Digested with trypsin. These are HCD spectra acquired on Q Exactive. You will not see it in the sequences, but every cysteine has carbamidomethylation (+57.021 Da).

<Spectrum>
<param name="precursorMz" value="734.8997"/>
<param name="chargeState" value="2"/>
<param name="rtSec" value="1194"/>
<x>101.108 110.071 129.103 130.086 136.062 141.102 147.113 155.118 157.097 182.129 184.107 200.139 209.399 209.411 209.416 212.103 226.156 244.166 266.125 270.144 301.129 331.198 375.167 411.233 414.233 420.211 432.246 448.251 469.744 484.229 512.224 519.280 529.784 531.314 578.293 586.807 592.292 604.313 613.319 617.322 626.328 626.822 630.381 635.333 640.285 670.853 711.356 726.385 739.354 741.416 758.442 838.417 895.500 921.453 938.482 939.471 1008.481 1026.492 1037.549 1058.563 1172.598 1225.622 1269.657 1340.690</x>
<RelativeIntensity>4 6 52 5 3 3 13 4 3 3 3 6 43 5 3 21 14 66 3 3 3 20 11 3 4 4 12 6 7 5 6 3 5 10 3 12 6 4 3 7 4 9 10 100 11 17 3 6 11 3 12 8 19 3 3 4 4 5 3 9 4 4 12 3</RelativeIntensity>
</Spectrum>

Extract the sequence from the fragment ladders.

The neutral mass is 1467.785 Da for the 2+ precursor at m/z 734.8997.

y ions read from the C-terminal end; the starting point is water plus a proton (19.018):
y1 147.113: +128.095 = K
y2 244.166: +97.053 = P
y3 331.198: +87.032 = S
y4 432.246: +101.048 = T
y5 531.314: +99.068 = V
y6 630.381: +99.067 = V
y7 758.442: +128.061 = Q
y8 895.500: +137.058 = H
y9 1058.563: +163.063 = Y
y10 1172.598: +114.035 = N
y11 1269.657: +97.059 = P
y12 1340.690: +71.033 = A
Subtracting the last y ion from MH+: 128.10 = K

Here is the b series, read from the N-terminus and starting from a proton (1.007):
b2 200.139: +199.132 = maybe A + K; order not shown
b4 411.233: +211.094 = maybe N + P; order not shown
b6 711.356: +300.123 = maybe H + Y, or N + W; order not shown
b8 938.482: +227.126 = maybe A + R, or L/I + N, or Q + V; order not shown
b9 1037.549: +99.067 = V
b11 1225.622: +188.073 = maybe G + M, or S + T; order not shown
What remains between the final b ion and the whole peptide (MH+, less water)? 225.16 = maybe K + P; order not shown

The spectrum matches KAPNYHQVVTSPK, whose calculated mass is 1467.783 Da.

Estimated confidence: 99%
Interpreted peaks:
a1 101.108
immonium H 110.071
y1-18 129.103
y1-17 130.086
y1 147.113
b2-18 182.129
int PN-28 184.107
b2 200.139
int PN 212.103
y2-18 226.156
y2 244.166
int HQ 266.125
int YH 301.129
y3 331.198
int PNY 375.167
b4 411.233
y4-18 414.233
b7^2+ 420.211
y4 432.246
y8^2+ 448.251
b8^2+ 469.744
int PNYH 512.224
b9^2+ 519.280
y9^2+ 529.784
y5 531.314
y10-17^2+ 578.293
y10^2+ 586.807
b11-18^2+ 604.313
b11^2+ 613.319
y11-18^2+ 626.328
y11-17^2+ 626.822
y6 630.381
y11^2+ 635.333
int PNYHQ 640.285
y12^2+ 670.853
b6 711.356
precursor-17^2+ 726.385
int PNYHQV 739.354
y7-17 741.416
y7 758.442
y8 895.500
b8-17 921.453
b8 938.482
b9 1037.549
y9 1058.563
y10 1172.598
b11 1225.622
y11 1269.657
y12 1340.690